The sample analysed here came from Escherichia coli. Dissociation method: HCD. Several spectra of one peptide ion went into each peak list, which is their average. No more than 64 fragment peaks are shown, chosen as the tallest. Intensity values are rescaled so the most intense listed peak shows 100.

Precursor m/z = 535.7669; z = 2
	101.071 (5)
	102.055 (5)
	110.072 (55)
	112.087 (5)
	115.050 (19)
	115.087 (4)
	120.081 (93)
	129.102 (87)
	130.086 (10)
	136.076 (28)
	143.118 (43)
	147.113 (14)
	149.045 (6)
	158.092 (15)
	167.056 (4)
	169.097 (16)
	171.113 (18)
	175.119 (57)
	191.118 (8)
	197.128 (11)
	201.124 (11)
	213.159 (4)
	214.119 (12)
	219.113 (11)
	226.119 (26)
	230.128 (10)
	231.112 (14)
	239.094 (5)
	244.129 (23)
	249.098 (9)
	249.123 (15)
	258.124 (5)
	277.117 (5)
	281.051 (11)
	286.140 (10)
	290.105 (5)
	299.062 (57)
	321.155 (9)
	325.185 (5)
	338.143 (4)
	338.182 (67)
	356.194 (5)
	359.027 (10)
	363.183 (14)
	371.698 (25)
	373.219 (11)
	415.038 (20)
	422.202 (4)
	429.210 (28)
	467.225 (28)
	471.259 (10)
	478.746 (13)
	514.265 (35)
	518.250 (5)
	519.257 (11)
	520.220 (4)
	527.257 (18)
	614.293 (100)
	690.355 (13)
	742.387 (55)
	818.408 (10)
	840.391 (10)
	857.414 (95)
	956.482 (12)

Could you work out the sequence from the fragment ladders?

In neutral form, the 2+ precursor at m/z 535.7669 has a mass of 1069.519 Da.

Series: y; read from: C-terminus; start: water plus a proton (19.018):
y1 175.119: +156.101 = R
y2 338.182: +163.063 = Y
y3 467.225: +129.043 = E
y4 614.293: +147.068 = F
y5 742.387: +128.094 = K
y6 857.414: +115.027 = D
y7 956.482: +99.068 = V
MH+ exceeds the last y ion by 114.04, corresponding to a gap consistent with N, or G + G

b ladder as read from the N-terminus, with a proton (1.007) as the base:
b(n) 115.050: +114.043 = a gap consistent with N, or G + G
b(n) 214.119: +99.069 = V

Together the steps give [114.043 Da]VDKFEYR, with each open stretch written as its mass.

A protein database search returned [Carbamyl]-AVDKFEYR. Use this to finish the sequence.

[Carbamyl]-A weighs 114.043, for the gap of 114.043.
Its calculated mass is 1069.519 Da, and the precursor gives 1069.519.

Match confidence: firm
Assigned peaks: [(175.12, "y1"), (338.18, "y2"), (467.23, "y3"), (614.29, "y4"), (742.39, "y5"), (371.70, "y5++"), (857.41, "y6"), (429.21, "y6++"), (956.48, "y7"), (478.75, "y7++"), (115.05, "b1"), (214.12, "b2"), (158.09, "y1-NH3"), (321.16, "y2-NH3"), (363.18, "y5-NH3++"), (840.39, "y6-NH3"), (527.26, "precursor-NH3++"), (244.13, "internal DK"), (249.12, "internal FE-CO"), (277.12, "internal FE"), (102.06, "Imm-E"), (112.09, "Imm-R-NH3"), (120.08, "Imm-F"), (136.08, "Imm-Y")]